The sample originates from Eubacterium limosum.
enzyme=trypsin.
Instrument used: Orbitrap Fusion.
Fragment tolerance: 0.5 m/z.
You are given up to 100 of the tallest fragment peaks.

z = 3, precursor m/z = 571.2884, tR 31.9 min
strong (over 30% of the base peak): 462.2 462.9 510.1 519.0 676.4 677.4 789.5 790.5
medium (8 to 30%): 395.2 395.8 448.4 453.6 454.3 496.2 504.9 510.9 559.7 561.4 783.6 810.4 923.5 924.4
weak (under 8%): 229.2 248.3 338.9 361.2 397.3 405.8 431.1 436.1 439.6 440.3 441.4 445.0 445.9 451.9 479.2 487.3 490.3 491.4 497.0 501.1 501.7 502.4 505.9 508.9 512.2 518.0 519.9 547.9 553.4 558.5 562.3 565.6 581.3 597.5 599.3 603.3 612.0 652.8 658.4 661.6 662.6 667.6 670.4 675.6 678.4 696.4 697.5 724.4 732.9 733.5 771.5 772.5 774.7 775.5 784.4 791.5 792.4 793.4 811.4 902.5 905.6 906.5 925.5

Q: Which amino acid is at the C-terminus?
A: Lysine, symbol K.

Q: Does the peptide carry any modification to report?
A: No.

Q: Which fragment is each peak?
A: 248.3 y2, 490.3 y4, 561.4 y5, 789.5 y7, 395.2 y7 2+, 902.5 y8, 451.9 y8 2+, 508.9 y9 2+, 581.3 b5, 696.4 b6, 810.4 b7, 405.8 b7 2+, 923.5 b8, 462.2 b8 2+, 519.0 b9 2+, 732.9 b13 2+, 783.6 b14 2+, 658.4 y6-H2O, 771.5 y7-H2O, 440.3 a4, 676.4 y6 or b12 2+, 491.4 y4 isotope, 562.3 y5 isotope, 697.5 b6 isotope, 772.5 y7-H2O isotope, 790.5 y7 isotope, 811.4 b7 isotope, 924.4 b8 isotope

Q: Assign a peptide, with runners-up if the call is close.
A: DHSQLDNLIDAELTK
Chance of being right: 0.99

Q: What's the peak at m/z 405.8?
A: Assignment for m/z 405.8: b7 2+, i.e. the first 7 residues (DHSQLDN), charge 2+.

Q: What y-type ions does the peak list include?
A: y2, y4, y5, y7, y8 and y9.